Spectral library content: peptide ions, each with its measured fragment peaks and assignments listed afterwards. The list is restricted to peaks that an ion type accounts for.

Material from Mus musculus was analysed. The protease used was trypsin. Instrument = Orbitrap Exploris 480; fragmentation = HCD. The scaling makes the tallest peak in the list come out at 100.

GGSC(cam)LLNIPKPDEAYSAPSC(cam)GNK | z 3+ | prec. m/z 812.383
129.102 → 37 y1-H2O
133.043 → 10 imm C(cam)
136.076 → 79 imm Y
147.113 → 12 y1
226.154 → 51 int PK
228.135 → 13 int LN
331.650 → 10 y6++
362.115 → 10 b4
413.169 → 12 int PDEA
447.203 → 11 a5
457.187 → 10 b5-H2O
475.196 → 19 b5
560.287 → 10 a6
570.270 → 10 b6-H2O
588.287 → 17 b6
638.314 → 16 int PKPDEA
662.291 → 100 y6
685.298 → 14 b7-NH3
698.299 → 25 y13++
702.319 → 10 b7
733.332 → 31 y7
762.339 → 17 y14++
798.379 → 17 b8-NH3
802.365 → 14 y8-H2O
815.416 → 14 b8
820.360 → 52 y8
867.410 → 30 y16++
924.434 → 39 y17++
980.975 → 43 y18++
983.433 → 23 y9
1037.522 → 17 y19++
1054.462 → 12 y10
1395.593 → 47 y13
1452.700 → 10 b14
1620.741 → 13 y15
Est. probability: 0.99

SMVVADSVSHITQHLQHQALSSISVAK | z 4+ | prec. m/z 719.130
110.071 → 7 imm H
129.102 → 7 y1-H2O
130.087 → 7 y1-NH3
147.113 → 14 y1
171.150 → 26 int VV-CO
191.085 → 93 a2
199.145 → 12 int VV
218.150 → 12 y2
219.080 → 100 b2
318.149 → 48 b3
404.250 → 4 y4
417.215 → 6 b4
570.823 → 11 y11++
691.398 → 12 y7
695.717 → 6 y19+++
757.746 → 23 y21+++
759.922 → 6 y14++
796.093 → 33 y22+++
804.479 → 9 y8
819.774 → 94 y23+++
852.795 → 94 y24+++
874.481 → 14 y16++
875.506 → 17 y9
885.816 → 73 y25+++
931.026 → 8 y17++
999.542 → 9 y18++
1003.569 → 8 y10
1043.071 → 19 y19++
1140.640 → 8 y11
1229.126 → 4 y23++
Est. probability: 0.99

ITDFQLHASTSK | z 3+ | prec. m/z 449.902
110.071 → 3 imm H
120.081 → 16 imm F
129.102 → 13 y1-H2O
130.086 → 5 y1-NH3
147.112 → 11 y1
187.144 → 27 a2
203.103 → 44 y4-NH3++
215.139 → 11 b2
234.145 → 4 y2
422.224 → 4 y4
444.220 → 100 p-NH3+++
493.261 → 7 y5
504.243 → 3 int DFQL
509.769 → 9 y9++
567.281 → 10 y10++
617.809 → 13 y11++
630.320 → 16 y6
743.402 → 9 y7
871.458 → 5 y8
Est. probability: 0.99